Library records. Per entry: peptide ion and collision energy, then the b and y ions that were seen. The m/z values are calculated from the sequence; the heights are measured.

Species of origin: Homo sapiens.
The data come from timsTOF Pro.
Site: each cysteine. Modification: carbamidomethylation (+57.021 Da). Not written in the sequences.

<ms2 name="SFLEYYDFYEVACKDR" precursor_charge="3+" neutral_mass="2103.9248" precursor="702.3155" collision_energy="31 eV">
<peaks>
  <peak x="235.108" intensity="62" ann="b2"/>
  <peak x="348.192" intensity="45" ann="b3"/>
  <peak x="418.241" intensity="61" ann="y3"/>
  <peak x="477.234" intensity="52" ann="b4"/>
  <peak x="520.745" intensity="48" ann="y8(2+)"/>
  <peak x="578.271" intensity="46" ann="y4"/>
  <peak x="594.279" intensity="55" ann="y9(2+)"/>
  <peak x="640.298" intensity="24" ann="b5"/>
  <peak x="649.309" intensity="19" ann="y5"/>
  <peak x="651.793" intensity="40" ann="y10(2+)"/>
  <peak x="733.324" intensity="35" ann="y11(2+)"/>
  <peak x="748.377" intensity="20" ann="y6"/>
  <peak x="814.856" intensity="39" ann="y12(2+)"/>
  <peak x="877.420" intensity="42" ann="y7"/>
  <peak x="879.377" intensity="60" ann="y13(2+)"/>
  <peak x="918.388" intensity="22" ann="b7"/>
  <peak x="935.919" intensity="100" ann="y14(2+)"/>
  <peak x="1009.454" intensity="35" ann="y15(2+)"/>
  <peak x="1040.483" intensity="41" ann="y8"/>
  <peak x="1187.551" intensity="35" ann="y9"/>
  <peak x="1302.578" intensity="20" ann="y10"/>
  <peak x="1465.642" intensity="19" ann="y11"/>
</peaks>
</ms2>

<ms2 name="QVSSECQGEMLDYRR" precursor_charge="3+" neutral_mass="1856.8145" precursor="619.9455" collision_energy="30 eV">
<peaks>
  <peak x="305.159" intensity="73" ann="y4(2+)"/>
  <peak x="315.166" intensity="28" ann="b3"/>
  <peak x="427.221" intensity="66" ann="y6(2+)"/>
  <peak x="491.742" intensity="92" ann="y7(2+)"/>
  <peak x="494.283" intensity="52" ann="y3"/>
  <peak x="520.253" intensity="100" ann="y8(2+)"/>
  <peak x="584.282" intensity="54" ann="y9(2+)"/>
  <peak x="609.310" intensity="85" ann="y4"/>
  <peak x="664.298" intensity="94" ann="y10(2+)"/>
  <peak x="722.394" intensity="69" ann="y5"/>
  <peak x="728.819" intensity="42" ann="y11(2+)"/>
  <peak x="772.335" intensity="67" ann="y12(2+)"/>
  <peak x="815.851" intensity="89" ann="y13(2+)"/>
  <peak x="842.359" intensity="53" ann="b14(2+)"/>
  <peak x="853.435" intensity="29" ann="y6"/>
  <peak x="865.385" intensity="84" ann="y14(2+)"/>
  <peak x="1039.499" intensity="9" ann="y8"/>
  <peak x="1456.631" intensity="40" ann="y11"/>
</peaks>
</ms2>

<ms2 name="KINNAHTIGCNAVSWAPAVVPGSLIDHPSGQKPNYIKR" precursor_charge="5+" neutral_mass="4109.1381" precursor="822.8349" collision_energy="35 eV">
<peaks>
  <peak x="541.309" intensity="11" ann="b5"/>
  <peak x="555.280" intensity="44" ann="b10(2+)"/>
  <peak x="612.301" intensity="35" ann="b11(2+)"/>
  <peak x="647.820" intensity="45" ann="b12(2+)"/>
  <peak x="678.368" intensity="93" ann="b6"/>
  <peak x="697.354" intensity="32" ann="b13(2+)"/>
  <peak x="740.870" intensity="16" ann="b14(2+)"/>
  <peak x="790.457" intensity="100" ann="y6"/>
  <peak x="826.947" intensity="66" ann="y14(2+)"/>
  <peak x="869.428" intensity="84" ann="b16(2+)"/>
  <peak x="883.489" intensity="77" ann="y15(2+)"/>
  <peak x="955.516" intensity="56" ann="y17(2+)"/>
  <peak x="1003.007" intensity="62" ann="b19(2+)"/>
  <peak x="1004.042" intensity="57" ann="y18(2+)"/>
  <peak x="1052.542" intensity="45" ann="b20(2+)"/>
  <peak x="1053.576" intensity="67" ann="y19(2+)"/>
  <peak x="1103.632" intensity="11" ann="y9"/>
  <peak x="1187.156" intensity="11" ann="y22(2+)"/>
  <peak x="1294.632" intensity="11" ann="b12"/>
  <peak x="1424.776" intensity="24" ann="y12"/>
  <peak x="1480.733" intensity="28" ann="b14"/>
</peaks>
</ms2>

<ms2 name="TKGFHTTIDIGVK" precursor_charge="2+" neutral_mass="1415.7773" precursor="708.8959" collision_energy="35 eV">
<peaks>
  <peak x="230.150" intensity="81" ann="b2"/>
  <peak x="246.181" intensity="52" ann="y2"/>
  <peak x="287.171" intensity="24" ann="b3"/>
  <peak x="303.203" intensity="17" ann="y3"/>
  <peak x="416.287" intensity="100" ann="y4"/>
  <peak x="434.240" intensity="29" ann="b4"/>
  <peak x="531.314" intensity="38" ann="y5"/>
  <peak x="571.299" intensity="49" ann="b5"/>
  <peak x="644.398" intensity="19" ann="y6"/>
  <peak x="672.346" intensity="9" ann="b6"/>
  <peak x="745.445" intensity="45" ann="y7"/>
  <peak x="773.394" intensity="24" ann="b7"/>
  <peak x="846.493" intensity="36" ann="y8"/>
  <peak x="886.478" intensity="16" ann="b8"/>
  <peak x="983.552" intensity="40" ann="y9"/>
  <peak x="1001.505" intensity="33" ann="b9"/>
  <peak x="1114.589" intensity="19" ann="b10"/>
  <peak x="1130.620" intensity="40" ann="y10"/>
  <peak x="1171.611" intensity="49" ann="b11"/>
  <peak x="1187.642" intensity="45" ann="y11"/>
  <peak x="1270.679" intensity="8" ann="b12"/>
</peaks>
</ms2>

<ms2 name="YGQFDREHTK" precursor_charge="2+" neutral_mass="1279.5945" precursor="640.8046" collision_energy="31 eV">
<peaks>
  <peak x="248.160" intensity="89" ann="y2"/>
  <peak x="349.151" intensity="29" ann="b3"/>
  <peak x="385.219" intensity="41" ann="y3"/>
  <peak x="611.246" intensity="9" ann="b5"/>
  <peak x="670.363" intensity="35" ann="y5"/>
  <peak x="767.347" intensity="29" ann="b6"/>
  <peak x="896.390" intensity="42" ann="b7"/>
  <peak x="932.458" intensity="41" ann="y7"/>
  <peak x="1033.449" intensity="100" ann="b8"/>
</peaks>
</ms2>

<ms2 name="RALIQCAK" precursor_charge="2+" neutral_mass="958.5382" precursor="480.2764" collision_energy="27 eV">
<peaks>
  <peak x="341.230" intensity="100" ann="b3"/>
  <peak x="378.181" intensity="74" ann="y3"/>
  <peak x="454.314" intensity="32" ann="b4"/>
  <peak x="506.239" intensity="25" ann="y4"/>
  <peak x="582.372" intensity="89" ann="b5"/>
  <peak x="619.323" intensity="44" ann="y5"/>
  <peak x="732.407" intensity="68" ann="y6"/>
  <peak x="742.403" intensity="52" ann="b6"/>
  <peak x="803.444" intensity="26" ann="y7"/>
  <peak x="813.440" intensity="25" ann="b7"/>
</peaks>
</ms2>

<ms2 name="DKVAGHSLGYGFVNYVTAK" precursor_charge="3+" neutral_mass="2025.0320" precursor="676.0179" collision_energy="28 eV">
<peaks>
  <peak x="343.198" intensity="55" ann="b3"/>
  <peak x="414.235" intensity="55" ann="b4"/>
  <peak x="514.762" intensity="64" ann="b10(2+)"/>
  <peak x="581.329" intensity="50" ann="y5"/>
  <peak x="616.807" intensity="58" ann="b12(2+)"/>
  <peak x="695.347" intensity="74" ann="b7"/>
  <peak x="695.372" intensity="100" ann="y6"/>
  <peak x="794.441" intensity="38" ann="y7"/>
  <peak x="842.428" intensity="47" ann="y16(2+)"/>
  <peak x="891.962" intensity="81" ann="y17(2+)"/>
  <peak x="941.509" intensity="68" ann="y8"/>
  <peak x="1028.516" intensity="26" ann="b10"/>
  <peak x="1085.537" intensity="10" ann="b11"/>
</peaks>
</ms2>

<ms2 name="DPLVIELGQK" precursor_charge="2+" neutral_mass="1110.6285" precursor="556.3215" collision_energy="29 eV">
<peaks>
  <peak x="275.171" intensity="15" ann="y2"/>
  <peak x="326.171" intensity="97" ann="b3"/>
  <peak x="332.193" intensity="80" ann="y3"/>
  <peak x="425.239" intensity="100" ann="b4"/>
  <peak x="445.277" intensity="89" ann="y4"/>
  <peak x="538.324" intensity="62" ann="b5"/>
  <peak x="574.320" intensity="48" ann="y5"/>
  <peak x="687.404" intensity="99" ann="y6"/>
  <peak x="786.472" intensity="82" ann="y7"/>
  <peak x="899.556" intensity="62" ann="y8"/>
  <peak x="996.609" intensity="15" ann="y9"/>
</peaks>
</ms2>

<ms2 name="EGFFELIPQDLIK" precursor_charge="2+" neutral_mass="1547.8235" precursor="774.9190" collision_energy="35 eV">
<peaks>
  <peak x="334.140" intensity="100" ann="b3"/>
  <peak x="610.251" intensity="82" ann="b5"/>
  <peak x="713.419" intensity="63" ann="y6"/>
  <peak x="723.335" intensity="15" ann="b6"/>
  <peak x="826.503" intensity="48" ann="y7"/>
  <peak x="836.419" intensity="85" ann="b7"/>
  <peak x="939.587" intensity="69" ann="y8"/>
  <peak x="1068.630" intensity="66" ann="y9"/>
  <peak x="1215.698" intensity="14" ann="y10"/>
</peaks>
</ms2>

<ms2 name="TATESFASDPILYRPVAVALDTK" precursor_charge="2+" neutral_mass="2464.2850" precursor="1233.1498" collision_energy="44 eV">
<peaks>
  <peak x="403.182" intensity="100" ann="b4"/>
  <peak x="646.377" intensity="54" ann="y6"/>
  <peak x="910.379" intensity="30" ann="b9"/>
  <peak x="1069.636" intensity="76" ann="y10"/>
  <peak x="1232.700" intensity="82" ann="y11"/>
  <peak x="1233.600" intensity="91" ann="b12"/>
  <peak x="1345.784" intensity="51" ann="y12"/>
  <peak x="1552.764" intensity="49" ann="b14"/>
  <peak x="1555.921" intensity="41" ann="y14"/>
</peaks>
</ms2>

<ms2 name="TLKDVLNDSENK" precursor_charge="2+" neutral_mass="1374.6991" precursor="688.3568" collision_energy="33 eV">
<peaks>
  <peak x="261.156" intensity="100" ann="y2"/>
  <peak x="458.261" intensity="15" ann="b4"/>
  <peak x="477.230" intensity="17" ann="y4"/>
  <peak x="592.257" intensity="17" ann="y5"/>
  <peak x="706.300" intensity="41" ann="y6"/>
  <peak x="1033.480" intensity="61" ann="y9"/>
  <peak x="1161.575" intensity="36" ann="y10"/>
</peaks>
</ms2>

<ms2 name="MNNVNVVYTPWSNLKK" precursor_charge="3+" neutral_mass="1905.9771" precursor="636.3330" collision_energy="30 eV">
<peaks>
  <peak x="246.091" intensity="50" ann="b2"/>
  <peak x="360.134" intensity="77" ann="b3"/>
  <peak x="436.753" intensity="100" ann="y7(2+)"/>
  <peak x="459.202" intensity="42" ann="b4"/>
  <peak x="487.277" intensity="32" ann="y8(2+)"/>
  <peak x="502.335" intensity="33" ann="y4"/>
  <peak x="573.245" intensity="24" ann="b5"/>
  <peak x="589.367" intensity="58" ann="y5"/>
  <peak x="618.343" intensity="51" ann="y10(2+)"/>
  <peak x="672.313" intensity="41" ann="b6"/>
  <peak x="724.898" intensity="46" ann="y12(2+)"/>
  <peak x="771.382" intensity="40" ann="b7"/>
  <peak x="774.433" intensity="22" ann="y13(2+)"/>
  <peak x="775.446" intensity="23" ann="y6"/>
  <peak x="872.499" intensity="56" ann="y7"/>
  <peak x="880.943" intensity="17" ann="b15(2+)"/>
  <peak x="888.476" intensity="20" ann="y15(2+)"/>
  <peak x="973.547" intensity="72" ann="y8"/>
  <peak x="1136.610" intensity="44" ann="y9"/>
  <peak x="1235.678" intensity="41" ann="y10"/>
  <peak x="1334.747" intensity="32" ann="y11"/>
</peaks>
</ms2>

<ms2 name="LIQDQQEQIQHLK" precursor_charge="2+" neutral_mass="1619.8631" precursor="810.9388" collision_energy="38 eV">
<peaks>
  <peak x="355.234" intensity="75" ann="b3"/>
  <peak x="397.256" intensity="17" ann="y3"/>
  <peak x="470.261" intensity="19" ann="b4"/>
  <peak x="525.314" intensity="17" ann="y4"/>
  <peak x="598.320" intensity="45" ann="b5"/>
  <peak x="638.398" intensity="36" ann="y5"/>
  <peak x="726.378" intensity="87" ann="b6"/>
  <peak x="895.500" intensity="42" ann="y7"/>
  <peak x="983.479" intensity="72" ann="b8"/>
  <peak x="1023.558" intensity="96" ann="y8"/>
  <peak x="1151.617" intensity="100" ann="y9"/>
  <peak x="1224.622" intensity="70" ann="b10"/>
  <peak x="1266.644" intensity="94" ann="y10"/>
  <peak x="1394.702" intensity="58" ann="y11"/>
</peaks>
</ms2>

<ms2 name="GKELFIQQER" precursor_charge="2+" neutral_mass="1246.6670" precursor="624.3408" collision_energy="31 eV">
<peaks>
  <peak x="315.166" intensity="28" ann="b3"/>
  <peak x="428.250" intensity="71" ann="b4"/>
  <peak x="432.220" intensity="94" ann="y3"/>
  <peak x="560.279" intensity="100" ann="y4"/>
  <peak x="575.319" intensity="96" ann="b5"/>
  <peak x="673.363" intensity="49" ann="y5"/>
  <peak x="688.403" intensity="14" ann="b6"/>
  <peak x="816.461" intensity="85" ann="b7"/>
  <peak x="820.431" intensity="74" ann="y6"/>
  <peak x="933.515" intensity="45" ann="y7"/>
  <peak x="1062.558" intensity="51" ann="y8"/>
</peaks>
</ms2>